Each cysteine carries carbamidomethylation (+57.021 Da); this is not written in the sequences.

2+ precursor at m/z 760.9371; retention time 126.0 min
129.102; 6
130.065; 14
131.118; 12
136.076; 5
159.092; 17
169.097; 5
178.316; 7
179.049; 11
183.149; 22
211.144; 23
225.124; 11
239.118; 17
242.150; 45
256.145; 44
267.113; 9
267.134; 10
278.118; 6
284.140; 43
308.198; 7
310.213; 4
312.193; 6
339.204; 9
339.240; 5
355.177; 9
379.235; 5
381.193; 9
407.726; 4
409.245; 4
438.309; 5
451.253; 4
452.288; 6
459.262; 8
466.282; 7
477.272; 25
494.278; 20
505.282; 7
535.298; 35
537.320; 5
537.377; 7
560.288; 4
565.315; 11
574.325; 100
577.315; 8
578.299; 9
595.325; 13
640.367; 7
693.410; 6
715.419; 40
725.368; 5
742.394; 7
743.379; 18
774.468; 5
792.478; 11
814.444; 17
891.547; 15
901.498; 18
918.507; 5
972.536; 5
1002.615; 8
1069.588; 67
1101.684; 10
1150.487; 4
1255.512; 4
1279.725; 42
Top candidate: LQPLPAWPIKVVC
Estimated probability: 99%
Lower-ranked matches: none
Monoisotopic mass: 1519.8585 Da; Precursor mass error: +0.8 ppm; Matched intensity: 41%; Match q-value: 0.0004; Neutral mass: 1519.860 Da; Specificity: one end was not made by the enzyme; Stretches of unproven order: L1-Q2, P8-I9, K10-V11
Explained peaks:
129.102; 6 = ?
130.065; 14 = ?
131.118; 12 = ?
136.076; 5 = ?
159.092; 17 = imm. W
169.097; 5 = ?
178.316; 7 = ?
179.049; 11 = y1
183.149; 22 = ?
211.144; 23 = ?
225.124; 11 = b2-17
239.118; 17 = ?
242.150; 45 = b2
256.145; 44 = ?
267.113; 9 = ?
267.134; 10 = ?
278.118; 6 = y2
284.140; 43 = ?
308.198; 7 = internal-PLP
310.213; 4 = ?
312.193; 6 = ?
339.204; 9 = b3
339.240; 5 = internal-PIK
355.177; 9 = internal-PAW
379.235; 5 = internal-PLPA
381.193; 9 = ?
407.726; 4 = ?
409.245; 4 = ?
438.309; 5 = internal-PIKV
451.253; 4 = y7^2
452.288; 6 = b4
459.262; 8 = ?
466.282; 7 = ?
477.272; 25 = ?
494.278; 20 = ?
505.282; 7 = y4
535.298; 35 = y9^2
537.320; 5 = ?
537.377; 7 = internal-PIKVV
560.288; 4 = ?
565.315; 11 = internal-PLPAW
574.325; 100 = ?
577.315; 8 = ?
578.299; 9 = ?
595.325; 13 = ?
640.367; 7 = y11^2
693.410; 6 = internal-PAWPIK
715.419; 40 = y6
725.368; 5 = ?
742.394; 7 = ?
743.379; 18 = ?
774.468; 5 = ?
792.478; 11 = ?
814.444; 17 = ?
891.547; 15 = ?
901.498; 18 = y7
918.507; 5 = ?
972.536; 5 = y8
1002.615; 8 = ?
1069.588; 67 = y9
1101.684; 10 = ?
1150.487; 4 = ?
1255.512; 4 = ?
1279.725; 42 = y11

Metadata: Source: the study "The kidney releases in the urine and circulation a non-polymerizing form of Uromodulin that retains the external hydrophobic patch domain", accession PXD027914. Sample origin: Homo sapiens. Sample details: method: Orbitrap Fusion Lumos, chymotrypsin digest, EThcD. The protease used was chymotrypsin. Which fragmentation method? HCD.